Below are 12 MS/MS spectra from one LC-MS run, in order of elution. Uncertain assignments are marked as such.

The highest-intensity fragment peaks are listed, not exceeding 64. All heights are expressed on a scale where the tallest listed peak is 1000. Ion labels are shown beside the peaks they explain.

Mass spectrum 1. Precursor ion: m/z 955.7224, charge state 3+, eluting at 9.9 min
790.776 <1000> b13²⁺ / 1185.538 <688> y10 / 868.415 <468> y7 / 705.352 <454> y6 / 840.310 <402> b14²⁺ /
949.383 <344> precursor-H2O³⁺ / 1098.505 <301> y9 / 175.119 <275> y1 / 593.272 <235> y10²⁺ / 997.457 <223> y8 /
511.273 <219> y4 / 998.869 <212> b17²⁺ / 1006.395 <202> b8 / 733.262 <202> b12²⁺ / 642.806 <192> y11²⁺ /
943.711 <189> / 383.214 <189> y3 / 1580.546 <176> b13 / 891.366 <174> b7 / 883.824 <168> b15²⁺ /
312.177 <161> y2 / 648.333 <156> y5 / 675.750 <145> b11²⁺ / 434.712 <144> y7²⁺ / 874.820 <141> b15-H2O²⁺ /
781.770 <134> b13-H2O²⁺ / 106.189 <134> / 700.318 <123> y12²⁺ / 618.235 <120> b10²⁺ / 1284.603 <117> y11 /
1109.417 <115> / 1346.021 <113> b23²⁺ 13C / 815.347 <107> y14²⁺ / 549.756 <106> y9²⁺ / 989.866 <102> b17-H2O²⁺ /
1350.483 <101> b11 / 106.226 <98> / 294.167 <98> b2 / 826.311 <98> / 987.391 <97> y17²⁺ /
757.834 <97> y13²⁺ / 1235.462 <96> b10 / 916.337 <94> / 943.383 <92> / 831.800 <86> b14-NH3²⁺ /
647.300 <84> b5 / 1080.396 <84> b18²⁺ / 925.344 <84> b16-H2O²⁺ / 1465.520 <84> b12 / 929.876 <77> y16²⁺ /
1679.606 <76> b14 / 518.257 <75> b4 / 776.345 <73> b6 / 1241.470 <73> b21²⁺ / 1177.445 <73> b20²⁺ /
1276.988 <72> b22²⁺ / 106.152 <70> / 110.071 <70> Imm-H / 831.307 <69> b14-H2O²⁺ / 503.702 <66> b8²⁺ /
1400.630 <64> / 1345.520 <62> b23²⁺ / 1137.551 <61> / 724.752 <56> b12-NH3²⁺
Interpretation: HRSHEEDDNDDDDVSTEYGHQAHR picked at isotope +1
Probability correct: 99%
From protein: Sarcoplasmic reticulum histidine-rich calcium-binding protein (HRC, P23327)
Measured neutral mass: 2864.145 Da (M+1 peak)

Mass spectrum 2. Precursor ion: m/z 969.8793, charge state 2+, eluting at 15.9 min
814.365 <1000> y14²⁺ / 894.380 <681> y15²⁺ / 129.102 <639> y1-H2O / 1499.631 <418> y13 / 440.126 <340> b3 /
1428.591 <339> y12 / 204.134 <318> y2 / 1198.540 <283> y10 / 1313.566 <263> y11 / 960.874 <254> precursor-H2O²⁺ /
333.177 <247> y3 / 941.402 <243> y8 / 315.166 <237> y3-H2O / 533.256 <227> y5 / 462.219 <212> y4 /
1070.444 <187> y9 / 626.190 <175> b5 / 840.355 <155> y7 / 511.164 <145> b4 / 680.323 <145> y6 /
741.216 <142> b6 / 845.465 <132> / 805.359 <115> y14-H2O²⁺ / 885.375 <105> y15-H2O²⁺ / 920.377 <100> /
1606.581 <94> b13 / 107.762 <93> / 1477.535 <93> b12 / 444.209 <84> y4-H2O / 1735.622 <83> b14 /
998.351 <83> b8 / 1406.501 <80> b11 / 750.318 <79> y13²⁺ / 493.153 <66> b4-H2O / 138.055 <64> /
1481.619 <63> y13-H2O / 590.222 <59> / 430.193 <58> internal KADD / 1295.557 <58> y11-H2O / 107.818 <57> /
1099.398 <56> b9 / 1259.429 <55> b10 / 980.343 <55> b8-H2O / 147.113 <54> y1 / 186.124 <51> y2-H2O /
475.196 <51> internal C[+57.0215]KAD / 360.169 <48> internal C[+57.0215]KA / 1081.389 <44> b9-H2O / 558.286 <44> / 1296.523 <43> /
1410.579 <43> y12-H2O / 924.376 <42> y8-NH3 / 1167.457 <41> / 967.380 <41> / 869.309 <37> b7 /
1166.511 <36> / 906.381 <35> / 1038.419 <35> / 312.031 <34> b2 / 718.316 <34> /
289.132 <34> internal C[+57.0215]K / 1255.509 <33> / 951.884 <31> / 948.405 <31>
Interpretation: C[+47.9847]C[+57.0215]KADDKETC[+57.0215]FAEEGK
Probability correct: 90%
From protein: Albumin (ALB, P02768)
Measured neutral mass: 1937.744 Da

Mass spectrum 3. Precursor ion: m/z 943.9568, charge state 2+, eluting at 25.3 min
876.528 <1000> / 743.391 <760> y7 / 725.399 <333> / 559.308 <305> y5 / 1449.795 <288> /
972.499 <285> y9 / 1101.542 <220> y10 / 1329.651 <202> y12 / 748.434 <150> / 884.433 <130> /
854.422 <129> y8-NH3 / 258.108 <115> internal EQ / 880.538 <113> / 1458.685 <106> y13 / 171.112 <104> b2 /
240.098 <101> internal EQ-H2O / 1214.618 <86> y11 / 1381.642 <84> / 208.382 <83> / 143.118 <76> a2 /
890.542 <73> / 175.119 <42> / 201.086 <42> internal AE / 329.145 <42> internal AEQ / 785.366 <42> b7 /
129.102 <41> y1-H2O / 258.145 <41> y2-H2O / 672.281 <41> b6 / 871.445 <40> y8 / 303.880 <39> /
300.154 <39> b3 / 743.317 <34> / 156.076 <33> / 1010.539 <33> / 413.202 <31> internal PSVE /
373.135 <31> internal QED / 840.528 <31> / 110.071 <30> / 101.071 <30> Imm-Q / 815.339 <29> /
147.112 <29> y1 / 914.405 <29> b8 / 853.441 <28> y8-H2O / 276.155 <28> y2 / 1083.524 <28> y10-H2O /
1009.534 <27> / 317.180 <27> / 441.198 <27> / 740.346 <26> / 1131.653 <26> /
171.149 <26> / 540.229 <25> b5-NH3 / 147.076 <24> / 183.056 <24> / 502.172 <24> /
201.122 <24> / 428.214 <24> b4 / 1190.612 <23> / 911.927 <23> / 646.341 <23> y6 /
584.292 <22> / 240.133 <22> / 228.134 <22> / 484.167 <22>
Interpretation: VAEQEDLETQPSPSVEK picked at isotope +1
Probability correct: 99%
From protein: Cardiomyopathy-associated protein 5 (CMYA5, Q8N3K9)
Measured neutral mass: 1885.899 Da (M+1 peak)

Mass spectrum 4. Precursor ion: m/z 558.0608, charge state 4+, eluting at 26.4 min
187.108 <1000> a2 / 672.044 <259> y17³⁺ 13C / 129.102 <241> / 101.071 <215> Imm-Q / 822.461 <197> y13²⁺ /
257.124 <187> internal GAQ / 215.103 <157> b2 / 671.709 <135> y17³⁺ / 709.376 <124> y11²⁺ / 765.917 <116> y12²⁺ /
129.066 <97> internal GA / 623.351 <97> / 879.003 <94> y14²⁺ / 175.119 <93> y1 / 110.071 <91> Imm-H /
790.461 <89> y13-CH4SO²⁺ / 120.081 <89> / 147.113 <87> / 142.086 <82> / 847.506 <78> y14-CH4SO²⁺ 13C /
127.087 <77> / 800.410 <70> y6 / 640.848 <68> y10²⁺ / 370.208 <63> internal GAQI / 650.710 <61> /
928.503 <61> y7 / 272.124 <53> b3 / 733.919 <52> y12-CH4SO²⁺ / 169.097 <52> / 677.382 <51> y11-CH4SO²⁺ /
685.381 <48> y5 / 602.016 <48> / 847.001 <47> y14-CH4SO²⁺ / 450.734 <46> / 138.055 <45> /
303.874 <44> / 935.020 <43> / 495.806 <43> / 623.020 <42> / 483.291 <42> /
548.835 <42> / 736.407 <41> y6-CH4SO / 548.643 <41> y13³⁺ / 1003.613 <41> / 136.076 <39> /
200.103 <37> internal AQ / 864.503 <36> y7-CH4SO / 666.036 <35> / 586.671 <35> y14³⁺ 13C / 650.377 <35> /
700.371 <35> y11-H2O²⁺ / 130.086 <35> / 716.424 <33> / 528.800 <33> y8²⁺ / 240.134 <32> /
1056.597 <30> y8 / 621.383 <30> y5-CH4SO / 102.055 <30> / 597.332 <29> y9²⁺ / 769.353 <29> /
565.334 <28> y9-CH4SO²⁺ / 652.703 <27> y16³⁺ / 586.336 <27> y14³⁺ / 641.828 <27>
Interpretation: DVGAQILLHSHKKDILM[+15.9949]HR picked at isotope +2
Probability correct: 98%
From protein: Cytosolic non-specific dipeptidase (CNDP2, Q96KP4)
Measured neutral mass: 2228.214 Da (M+2 peak)

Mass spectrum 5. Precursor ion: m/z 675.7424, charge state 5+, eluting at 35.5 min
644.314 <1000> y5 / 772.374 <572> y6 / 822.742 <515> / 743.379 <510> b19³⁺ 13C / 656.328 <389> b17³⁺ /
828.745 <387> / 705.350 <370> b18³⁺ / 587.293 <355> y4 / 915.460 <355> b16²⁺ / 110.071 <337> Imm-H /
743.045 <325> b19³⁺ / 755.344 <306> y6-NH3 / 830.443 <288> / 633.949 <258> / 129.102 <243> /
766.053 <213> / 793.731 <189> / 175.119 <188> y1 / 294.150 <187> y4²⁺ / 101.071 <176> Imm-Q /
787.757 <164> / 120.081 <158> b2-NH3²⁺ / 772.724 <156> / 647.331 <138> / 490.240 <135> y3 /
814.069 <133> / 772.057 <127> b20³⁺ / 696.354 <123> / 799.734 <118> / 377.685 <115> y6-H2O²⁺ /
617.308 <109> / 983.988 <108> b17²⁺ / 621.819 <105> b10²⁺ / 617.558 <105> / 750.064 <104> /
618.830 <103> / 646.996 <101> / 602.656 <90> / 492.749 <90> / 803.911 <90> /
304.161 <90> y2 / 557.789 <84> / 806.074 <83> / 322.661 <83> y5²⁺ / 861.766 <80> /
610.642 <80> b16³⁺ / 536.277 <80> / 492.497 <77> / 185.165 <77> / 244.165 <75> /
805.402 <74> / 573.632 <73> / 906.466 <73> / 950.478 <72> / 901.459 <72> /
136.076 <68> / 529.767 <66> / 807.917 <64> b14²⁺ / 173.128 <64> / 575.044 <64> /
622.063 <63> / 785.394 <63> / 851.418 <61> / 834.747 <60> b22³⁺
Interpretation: VRQLHEAHRDFGPASQHFLSTSVQGPWER picked at isotope +2
Probability correct: 99%
From protein: Dystrophin (DMD, P11532)
Measured neutral mass: 3373.676 Da (M+2 peak)

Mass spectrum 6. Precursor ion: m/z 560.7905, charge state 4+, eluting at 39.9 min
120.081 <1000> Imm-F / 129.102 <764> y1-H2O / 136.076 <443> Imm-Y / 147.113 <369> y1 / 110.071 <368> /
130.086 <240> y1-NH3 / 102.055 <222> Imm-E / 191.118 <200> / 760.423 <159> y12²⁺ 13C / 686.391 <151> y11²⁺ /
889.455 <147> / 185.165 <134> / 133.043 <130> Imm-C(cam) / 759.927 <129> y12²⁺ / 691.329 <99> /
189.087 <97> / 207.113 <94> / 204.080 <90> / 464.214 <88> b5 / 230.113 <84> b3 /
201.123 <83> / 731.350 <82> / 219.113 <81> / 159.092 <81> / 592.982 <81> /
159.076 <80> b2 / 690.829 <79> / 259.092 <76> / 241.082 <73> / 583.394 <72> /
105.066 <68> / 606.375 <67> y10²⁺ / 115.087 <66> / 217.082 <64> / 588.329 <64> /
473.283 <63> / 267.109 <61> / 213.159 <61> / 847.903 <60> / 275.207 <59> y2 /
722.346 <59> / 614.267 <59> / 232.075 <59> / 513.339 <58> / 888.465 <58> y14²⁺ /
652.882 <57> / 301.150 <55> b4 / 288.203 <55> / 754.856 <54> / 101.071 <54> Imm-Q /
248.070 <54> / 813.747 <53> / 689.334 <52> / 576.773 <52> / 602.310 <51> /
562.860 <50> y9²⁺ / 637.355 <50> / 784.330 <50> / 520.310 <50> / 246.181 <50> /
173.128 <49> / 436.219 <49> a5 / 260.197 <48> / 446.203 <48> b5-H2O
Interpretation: TGAAYPC[+57.0215]FC[+57.0215]SPQRLELLKK picked at isotope +1
Probability correct: 99%
From protein: Nondiscriminating glutamyl-tRNA synthetase EARS2, mitochondrial (EARS2, Q5JPH6)
Measured neutral mass: 2239.133 Da (M+1 peak)

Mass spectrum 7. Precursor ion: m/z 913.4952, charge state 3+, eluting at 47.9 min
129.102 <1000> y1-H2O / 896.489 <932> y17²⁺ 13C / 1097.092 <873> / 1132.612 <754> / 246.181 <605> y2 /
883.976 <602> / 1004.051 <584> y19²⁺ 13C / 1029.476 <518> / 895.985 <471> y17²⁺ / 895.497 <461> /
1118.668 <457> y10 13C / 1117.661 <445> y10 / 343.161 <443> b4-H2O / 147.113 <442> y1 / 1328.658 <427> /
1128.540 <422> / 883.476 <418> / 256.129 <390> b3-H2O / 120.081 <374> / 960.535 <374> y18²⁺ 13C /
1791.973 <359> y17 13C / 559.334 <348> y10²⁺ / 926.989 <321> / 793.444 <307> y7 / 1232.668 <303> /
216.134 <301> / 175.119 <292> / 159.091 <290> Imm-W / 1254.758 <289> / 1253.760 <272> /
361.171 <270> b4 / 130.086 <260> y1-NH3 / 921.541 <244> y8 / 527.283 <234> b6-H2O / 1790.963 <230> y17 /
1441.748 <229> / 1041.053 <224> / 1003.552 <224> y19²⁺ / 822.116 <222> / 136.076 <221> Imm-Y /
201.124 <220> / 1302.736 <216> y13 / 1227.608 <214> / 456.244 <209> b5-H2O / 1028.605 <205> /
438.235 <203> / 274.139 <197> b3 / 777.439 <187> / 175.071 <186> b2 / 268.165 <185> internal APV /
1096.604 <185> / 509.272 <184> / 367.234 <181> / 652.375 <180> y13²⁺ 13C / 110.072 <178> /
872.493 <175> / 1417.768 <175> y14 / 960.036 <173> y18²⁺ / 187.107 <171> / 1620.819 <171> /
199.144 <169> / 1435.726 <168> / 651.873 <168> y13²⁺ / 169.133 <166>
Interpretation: SSVSLAWSKPIYDGGAPVKGYVVEVK picked at isotope +2
Probability correct: 99%
From protein: Titin (TTN, Q8WZ42)
Measured neutral mass: 2737.464 Da (M+2 peak)

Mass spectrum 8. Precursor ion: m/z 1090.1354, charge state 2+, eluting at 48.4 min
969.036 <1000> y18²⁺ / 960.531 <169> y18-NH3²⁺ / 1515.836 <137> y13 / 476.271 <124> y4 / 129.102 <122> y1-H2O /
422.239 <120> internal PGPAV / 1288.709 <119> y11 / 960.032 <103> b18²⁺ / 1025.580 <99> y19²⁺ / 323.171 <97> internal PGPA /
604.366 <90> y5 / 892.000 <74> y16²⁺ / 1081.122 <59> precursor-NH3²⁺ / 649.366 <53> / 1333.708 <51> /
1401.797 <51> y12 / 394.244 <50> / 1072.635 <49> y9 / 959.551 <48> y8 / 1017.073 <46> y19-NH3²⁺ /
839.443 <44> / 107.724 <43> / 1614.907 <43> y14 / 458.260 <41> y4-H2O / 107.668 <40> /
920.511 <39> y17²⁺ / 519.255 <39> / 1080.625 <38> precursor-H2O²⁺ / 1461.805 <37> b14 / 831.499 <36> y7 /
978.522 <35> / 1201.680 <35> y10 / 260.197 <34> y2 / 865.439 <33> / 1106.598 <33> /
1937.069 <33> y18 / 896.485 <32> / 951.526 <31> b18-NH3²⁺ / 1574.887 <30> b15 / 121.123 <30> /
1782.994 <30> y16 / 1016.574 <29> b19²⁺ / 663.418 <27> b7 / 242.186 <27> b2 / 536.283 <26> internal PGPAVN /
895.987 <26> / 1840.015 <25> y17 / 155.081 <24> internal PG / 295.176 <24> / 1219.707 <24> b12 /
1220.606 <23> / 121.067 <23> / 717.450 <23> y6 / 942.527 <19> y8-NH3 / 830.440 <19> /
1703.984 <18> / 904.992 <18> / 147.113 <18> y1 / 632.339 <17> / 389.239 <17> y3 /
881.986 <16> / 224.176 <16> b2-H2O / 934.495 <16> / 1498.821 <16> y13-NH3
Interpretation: KLPGPAVNLSEIQNIKSELK picked at isotope +1
Probability correct: 99%
From protein: Small muscular protein (SMPX, Q9UHP9)
Measured neutral mass: 2178.256 Da (M+1 peak)

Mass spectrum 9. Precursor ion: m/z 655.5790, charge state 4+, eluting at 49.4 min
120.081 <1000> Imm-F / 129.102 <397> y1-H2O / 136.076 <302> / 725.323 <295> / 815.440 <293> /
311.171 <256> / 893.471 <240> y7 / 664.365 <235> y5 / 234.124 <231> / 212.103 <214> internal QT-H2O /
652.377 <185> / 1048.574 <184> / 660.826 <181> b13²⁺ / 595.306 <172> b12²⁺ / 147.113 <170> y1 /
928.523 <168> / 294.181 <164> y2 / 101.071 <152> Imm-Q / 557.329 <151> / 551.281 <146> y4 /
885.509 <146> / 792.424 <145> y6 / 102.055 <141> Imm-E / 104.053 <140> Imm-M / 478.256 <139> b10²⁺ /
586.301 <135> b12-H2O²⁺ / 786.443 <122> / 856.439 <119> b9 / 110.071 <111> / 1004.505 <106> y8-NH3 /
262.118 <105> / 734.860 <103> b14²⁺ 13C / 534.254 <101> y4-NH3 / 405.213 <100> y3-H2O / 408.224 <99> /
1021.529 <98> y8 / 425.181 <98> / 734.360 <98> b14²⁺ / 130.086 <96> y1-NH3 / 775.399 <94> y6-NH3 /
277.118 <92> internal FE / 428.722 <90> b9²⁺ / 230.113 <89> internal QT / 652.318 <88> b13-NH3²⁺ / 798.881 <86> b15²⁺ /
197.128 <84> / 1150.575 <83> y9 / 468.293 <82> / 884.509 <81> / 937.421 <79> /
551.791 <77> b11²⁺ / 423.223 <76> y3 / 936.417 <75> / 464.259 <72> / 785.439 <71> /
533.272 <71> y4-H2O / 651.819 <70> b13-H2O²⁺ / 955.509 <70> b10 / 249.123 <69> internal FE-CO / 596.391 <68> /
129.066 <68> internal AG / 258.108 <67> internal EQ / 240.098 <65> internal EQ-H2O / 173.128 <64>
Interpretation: KRAGGANSNVFSMFEQTQIQEFK picked at isotope +2
Probability correct: 99%
From protein: Myosin regulatory light chain 2, ventricular/cardiac muscle isoform (MYL2, P10916)
Measured neutral mass: 2618.287 Da (M+2 peak)

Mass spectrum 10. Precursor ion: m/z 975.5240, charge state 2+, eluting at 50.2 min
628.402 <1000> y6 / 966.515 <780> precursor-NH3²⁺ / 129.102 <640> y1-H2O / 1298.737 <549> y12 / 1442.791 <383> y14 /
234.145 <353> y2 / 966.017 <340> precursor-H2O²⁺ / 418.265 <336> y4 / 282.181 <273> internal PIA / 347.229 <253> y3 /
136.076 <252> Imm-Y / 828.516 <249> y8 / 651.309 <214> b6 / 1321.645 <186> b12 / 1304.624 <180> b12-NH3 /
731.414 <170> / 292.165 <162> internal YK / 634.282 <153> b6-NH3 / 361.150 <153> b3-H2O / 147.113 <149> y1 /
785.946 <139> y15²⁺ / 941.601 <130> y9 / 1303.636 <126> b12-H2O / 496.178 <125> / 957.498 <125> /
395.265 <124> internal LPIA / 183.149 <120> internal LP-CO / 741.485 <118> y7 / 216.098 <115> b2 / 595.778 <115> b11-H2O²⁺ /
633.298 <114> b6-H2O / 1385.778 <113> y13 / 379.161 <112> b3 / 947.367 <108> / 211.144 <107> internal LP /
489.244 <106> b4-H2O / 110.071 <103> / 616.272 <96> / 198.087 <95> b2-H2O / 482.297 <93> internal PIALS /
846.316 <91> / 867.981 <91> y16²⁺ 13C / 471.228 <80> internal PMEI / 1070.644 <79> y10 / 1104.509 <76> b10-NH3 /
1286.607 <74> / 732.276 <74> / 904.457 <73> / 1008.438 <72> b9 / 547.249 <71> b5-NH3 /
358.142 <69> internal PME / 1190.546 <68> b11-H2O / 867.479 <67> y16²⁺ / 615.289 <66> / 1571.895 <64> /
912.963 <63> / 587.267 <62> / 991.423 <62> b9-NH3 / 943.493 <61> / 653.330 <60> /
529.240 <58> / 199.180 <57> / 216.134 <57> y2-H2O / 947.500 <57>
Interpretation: QSYKGSPMEISLPIALSK picked at isotope +1
Probability correct: 99%
From protein: Leukotriene A-4 hydrolase (LTA4H, P09960)
Measured neutral mass: 1949.033 Da (M+1 peak)

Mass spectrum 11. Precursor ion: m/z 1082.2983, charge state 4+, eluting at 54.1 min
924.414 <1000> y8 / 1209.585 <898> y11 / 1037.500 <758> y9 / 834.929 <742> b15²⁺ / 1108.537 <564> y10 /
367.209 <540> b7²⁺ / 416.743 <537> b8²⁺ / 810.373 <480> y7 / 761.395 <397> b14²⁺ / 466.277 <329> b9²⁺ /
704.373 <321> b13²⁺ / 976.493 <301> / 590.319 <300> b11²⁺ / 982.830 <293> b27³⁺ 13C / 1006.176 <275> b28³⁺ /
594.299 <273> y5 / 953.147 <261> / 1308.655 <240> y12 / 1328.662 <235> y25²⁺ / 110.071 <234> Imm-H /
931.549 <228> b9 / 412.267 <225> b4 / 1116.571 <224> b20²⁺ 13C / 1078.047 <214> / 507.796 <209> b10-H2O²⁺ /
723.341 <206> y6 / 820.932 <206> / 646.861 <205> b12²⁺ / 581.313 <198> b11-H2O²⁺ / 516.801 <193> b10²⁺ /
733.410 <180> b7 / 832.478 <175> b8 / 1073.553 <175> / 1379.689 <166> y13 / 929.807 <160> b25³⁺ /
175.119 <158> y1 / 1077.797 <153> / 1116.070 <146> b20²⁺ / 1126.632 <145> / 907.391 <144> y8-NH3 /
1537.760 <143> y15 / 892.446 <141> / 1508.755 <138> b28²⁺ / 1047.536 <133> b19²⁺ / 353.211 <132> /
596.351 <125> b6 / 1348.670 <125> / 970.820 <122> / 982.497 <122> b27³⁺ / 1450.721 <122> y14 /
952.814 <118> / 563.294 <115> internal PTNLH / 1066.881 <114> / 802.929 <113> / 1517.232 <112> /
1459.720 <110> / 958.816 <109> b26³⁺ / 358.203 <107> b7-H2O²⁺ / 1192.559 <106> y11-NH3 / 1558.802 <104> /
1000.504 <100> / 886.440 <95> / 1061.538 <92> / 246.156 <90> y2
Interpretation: RAALPSHVVTM[+15.9949]LDNFPTNLHPMSQLSAAVTALNSESNFAR picked at isotope +2
Probability correct: 99%
From protein: Citrate synthase, mitochondrial (CS, O75390)
Measured neutral mass: 4325.164 Da (M+2 peak)

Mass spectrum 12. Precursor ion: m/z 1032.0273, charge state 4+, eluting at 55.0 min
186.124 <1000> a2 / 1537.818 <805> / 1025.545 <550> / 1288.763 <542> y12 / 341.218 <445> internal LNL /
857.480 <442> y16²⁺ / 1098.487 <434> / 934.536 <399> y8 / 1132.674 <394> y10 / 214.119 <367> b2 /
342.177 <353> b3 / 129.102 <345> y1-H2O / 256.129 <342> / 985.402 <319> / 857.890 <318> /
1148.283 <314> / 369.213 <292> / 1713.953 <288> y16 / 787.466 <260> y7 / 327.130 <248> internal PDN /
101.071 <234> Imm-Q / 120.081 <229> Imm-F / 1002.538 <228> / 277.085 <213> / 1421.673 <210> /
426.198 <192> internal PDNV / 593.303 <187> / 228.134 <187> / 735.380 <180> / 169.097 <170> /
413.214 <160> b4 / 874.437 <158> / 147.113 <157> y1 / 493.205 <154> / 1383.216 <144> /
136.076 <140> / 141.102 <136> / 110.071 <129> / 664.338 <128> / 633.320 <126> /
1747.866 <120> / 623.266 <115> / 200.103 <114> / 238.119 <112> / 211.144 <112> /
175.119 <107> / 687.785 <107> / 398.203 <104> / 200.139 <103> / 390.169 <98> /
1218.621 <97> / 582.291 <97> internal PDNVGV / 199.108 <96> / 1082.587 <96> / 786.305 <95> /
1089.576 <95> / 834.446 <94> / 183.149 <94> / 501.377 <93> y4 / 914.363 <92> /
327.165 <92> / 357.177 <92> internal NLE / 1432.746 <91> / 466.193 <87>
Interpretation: NVQAEEM[+15.9949]VEFSSGLKGMSLNLEPDNVGVVVFGNDKLIK picked at isotope +2
Probability correct: 55%
Other contenders: NVQAEEMVEFSSGLKGM[+15.9949]SLNLEPDNVGVVVFGNDKLIK picked at isotope +2, probability 35%
From protein: ATP synthase F(1) complex subunit alpha, mitochondrial (ATP5F1A, P25705)
Measured neutral mass: 4124.080 Da (M+2 peak)

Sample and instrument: The sample derives from Homo sapiens. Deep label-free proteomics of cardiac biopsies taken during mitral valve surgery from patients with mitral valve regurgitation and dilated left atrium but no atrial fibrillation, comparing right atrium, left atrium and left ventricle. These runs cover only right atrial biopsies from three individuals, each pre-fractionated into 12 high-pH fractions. Sample details: material: right atrium biopsy; clinical group: mitral valve regurgitation; fraction: 5. The protein sample was treated with trypsin for digestion. The instrument was Q Exactive, and the fragmentation method was HCD.